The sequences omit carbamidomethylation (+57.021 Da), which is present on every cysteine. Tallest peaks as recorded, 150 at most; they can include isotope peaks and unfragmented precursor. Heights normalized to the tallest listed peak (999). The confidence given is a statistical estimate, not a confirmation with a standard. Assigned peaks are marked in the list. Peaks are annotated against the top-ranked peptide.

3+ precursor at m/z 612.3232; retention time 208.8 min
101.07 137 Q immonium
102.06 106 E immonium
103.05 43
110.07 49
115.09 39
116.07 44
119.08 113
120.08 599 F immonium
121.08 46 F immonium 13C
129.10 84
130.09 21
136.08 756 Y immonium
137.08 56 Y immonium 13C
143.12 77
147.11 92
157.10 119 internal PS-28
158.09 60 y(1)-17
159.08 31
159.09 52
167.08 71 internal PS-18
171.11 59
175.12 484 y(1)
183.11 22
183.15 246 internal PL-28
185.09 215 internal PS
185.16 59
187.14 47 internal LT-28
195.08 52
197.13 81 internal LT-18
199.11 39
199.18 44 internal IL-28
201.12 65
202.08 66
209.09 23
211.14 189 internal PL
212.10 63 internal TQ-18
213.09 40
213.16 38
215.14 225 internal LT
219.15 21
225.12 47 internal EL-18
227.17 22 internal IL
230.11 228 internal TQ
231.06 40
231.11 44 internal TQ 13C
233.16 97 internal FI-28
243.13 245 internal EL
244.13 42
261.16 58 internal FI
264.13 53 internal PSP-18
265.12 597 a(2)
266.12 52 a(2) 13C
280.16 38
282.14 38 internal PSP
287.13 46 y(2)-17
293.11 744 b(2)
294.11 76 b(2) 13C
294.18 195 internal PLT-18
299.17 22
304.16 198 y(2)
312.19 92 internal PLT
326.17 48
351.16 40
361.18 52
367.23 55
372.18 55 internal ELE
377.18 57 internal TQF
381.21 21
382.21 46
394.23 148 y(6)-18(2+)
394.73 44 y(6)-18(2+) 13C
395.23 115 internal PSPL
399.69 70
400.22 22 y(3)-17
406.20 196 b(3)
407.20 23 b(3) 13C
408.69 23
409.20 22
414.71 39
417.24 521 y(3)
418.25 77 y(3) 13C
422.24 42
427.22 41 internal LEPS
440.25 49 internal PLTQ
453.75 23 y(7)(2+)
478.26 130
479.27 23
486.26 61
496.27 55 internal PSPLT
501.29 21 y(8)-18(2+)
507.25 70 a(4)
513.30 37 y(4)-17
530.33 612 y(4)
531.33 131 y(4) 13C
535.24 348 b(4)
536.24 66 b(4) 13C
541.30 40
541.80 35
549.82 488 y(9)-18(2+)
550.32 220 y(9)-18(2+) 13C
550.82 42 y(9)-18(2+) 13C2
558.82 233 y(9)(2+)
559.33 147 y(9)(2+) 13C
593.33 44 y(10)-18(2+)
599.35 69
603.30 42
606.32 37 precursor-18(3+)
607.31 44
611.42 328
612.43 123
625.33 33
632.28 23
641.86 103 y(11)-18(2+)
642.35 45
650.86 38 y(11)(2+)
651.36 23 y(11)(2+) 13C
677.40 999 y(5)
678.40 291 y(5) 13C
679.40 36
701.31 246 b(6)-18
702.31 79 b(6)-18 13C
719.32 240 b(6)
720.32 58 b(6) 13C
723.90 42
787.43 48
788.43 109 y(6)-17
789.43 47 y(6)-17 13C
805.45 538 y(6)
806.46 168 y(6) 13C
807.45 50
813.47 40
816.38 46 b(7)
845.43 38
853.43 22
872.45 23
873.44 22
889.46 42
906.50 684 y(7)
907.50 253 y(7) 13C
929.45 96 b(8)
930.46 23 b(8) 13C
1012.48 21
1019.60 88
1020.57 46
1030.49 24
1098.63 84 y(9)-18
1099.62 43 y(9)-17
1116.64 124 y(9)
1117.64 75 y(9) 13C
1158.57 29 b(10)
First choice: YELEPSPLTQFILER
Reliability: 0.99
Modifications: none
Elemental formula: C85H131N19O26
Calculated monoisotopic mass: 1833.9513 Da
Error: -1.9 ppm
Intensity explained: 82%
Protein's organism: Homo sapiens
Neutral mass: 1833.948 Da

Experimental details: Sample organism: Homo sapiens. Recorded for this sample: material: colorectal tissue, microdissected cells (FFPE); clinical group: adenoma. The protease used was trypsin. Method used for fragmentation: HCD.